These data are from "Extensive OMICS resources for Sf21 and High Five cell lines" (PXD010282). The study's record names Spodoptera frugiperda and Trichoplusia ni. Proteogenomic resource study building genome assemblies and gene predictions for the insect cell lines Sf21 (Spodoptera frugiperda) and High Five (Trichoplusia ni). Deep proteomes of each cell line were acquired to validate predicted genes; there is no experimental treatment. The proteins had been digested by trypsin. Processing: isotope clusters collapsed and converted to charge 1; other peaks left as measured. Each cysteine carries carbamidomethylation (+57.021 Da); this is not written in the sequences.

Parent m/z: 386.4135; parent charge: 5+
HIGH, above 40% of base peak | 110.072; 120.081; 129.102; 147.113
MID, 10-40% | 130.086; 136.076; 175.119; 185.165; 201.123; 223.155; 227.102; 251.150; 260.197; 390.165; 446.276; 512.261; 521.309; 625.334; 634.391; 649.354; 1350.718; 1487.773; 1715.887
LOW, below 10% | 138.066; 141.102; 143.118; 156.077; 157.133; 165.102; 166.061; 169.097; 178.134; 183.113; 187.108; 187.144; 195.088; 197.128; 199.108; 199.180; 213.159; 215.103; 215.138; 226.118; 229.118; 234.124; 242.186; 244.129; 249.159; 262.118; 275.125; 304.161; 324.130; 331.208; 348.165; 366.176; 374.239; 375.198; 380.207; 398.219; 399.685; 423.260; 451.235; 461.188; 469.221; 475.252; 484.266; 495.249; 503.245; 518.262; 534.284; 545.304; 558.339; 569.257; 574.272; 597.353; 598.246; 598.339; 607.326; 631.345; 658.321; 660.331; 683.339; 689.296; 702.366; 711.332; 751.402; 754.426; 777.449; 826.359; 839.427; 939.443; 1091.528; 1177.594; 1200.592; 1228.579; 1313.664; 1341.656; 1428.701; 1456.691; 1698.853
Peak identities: y1 +K 147.113, y2 +I 260.197, y3 +Y 423.260, y5 +PE 649.354, y6 +K 777.449, y10++ 607.326, y11 +H 1350.718, y12 +H 1487.773, y14 +DL 1715.887, b2 +LV 213.159, y1-H2O 129.102, y1-NH3 130.086, y2-H2O 242.186, y5-H2O 631.345, y14-NH3 1698.853, a2 185.165, int(HGE) 324.130, int(DLH) 366.176, int(PEY) 390.165, int(HHGE) 461.188, int(KPEY) 518.262, Imm-H 110.072, Imm-Y 136.076
Putative IDs: {"LVDLHHGEHLKPEYIK": "very strong, 99%"}
PTMs: none | Molecular formula: C89H138N24O24 | Cleavages seen: 9 of 15 | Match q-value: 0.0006 | Order taken from the database: L1-V2, D3-L4, G7-L10, P12-E13